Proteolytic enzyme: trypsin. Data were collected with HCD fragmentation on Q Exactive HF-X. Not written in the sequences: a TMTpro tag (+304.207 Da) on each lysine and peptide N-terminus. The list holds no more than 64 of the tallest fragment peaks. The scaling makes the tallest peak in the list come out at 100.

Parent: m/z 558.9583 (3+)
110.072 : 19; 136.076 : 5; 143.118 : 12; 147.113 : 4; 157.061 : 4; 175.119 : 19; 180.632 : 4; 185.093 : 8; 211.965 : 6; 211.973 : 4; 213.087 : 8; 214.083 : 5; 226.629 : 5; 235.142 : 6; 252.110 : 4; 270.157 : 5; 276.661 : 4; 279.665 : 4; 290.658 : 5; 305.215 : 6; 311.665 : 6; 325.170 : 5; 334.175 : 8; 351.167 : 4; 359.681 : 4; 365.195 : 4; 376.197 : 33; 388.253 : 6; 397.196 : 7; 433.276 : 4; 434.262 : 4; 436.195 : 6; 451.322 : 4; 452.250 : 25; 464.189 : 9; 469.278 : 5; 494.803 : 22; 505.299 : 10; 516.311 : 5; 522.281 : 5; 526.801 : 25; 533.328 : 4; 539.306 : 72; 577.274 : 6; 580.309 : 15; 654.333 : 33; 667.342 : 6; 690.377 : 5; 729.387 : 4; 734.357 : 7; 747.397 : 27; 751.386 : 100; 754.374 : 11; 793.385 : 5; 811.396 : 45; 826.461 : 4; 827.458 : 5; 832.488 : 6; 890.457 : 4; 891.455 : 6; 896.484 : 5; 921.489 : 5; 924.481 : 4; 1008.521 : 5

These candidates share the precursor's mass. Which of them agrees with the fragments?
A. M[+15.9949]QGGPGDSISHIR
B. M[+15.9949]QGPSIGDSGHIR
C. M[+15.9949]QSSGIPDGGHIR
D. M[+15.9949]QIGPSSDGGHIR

Option C.

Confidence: 0.99
Fragment ions: 751.39 [y7] | 539.31 [y5] | 811.40 [b5] | 654.33 [y6] | 376.20 [y7^2] | 747.40 [b5-CH4SO] | 452.25 [b1] | 175.12 [y1] | 110.07 [imm. H] | 580.31 [b2] | 754.37 [b4] | 464.19 [internal PDGGH] | 213.09 [internal PD] | 185.09 [internal PD-CO] | 734.36 [y7-NH3] | 667.34 [b3] | 305.22 [whole tag] | 577.27 [internal PDGGHI] | 690.38 [b4-CH4SO] | 921.49 [y9] | 793.39 [b5-H2O] | 516.31 [b2-CH4SO] | 1008.52 [y10] | 270.16 [y5^2] | 522.28 [y5-NH3] | 896.48 [a6] | 252.11 [internal GGH] | 924.48 [b6] | 365.20 [internal GGHI]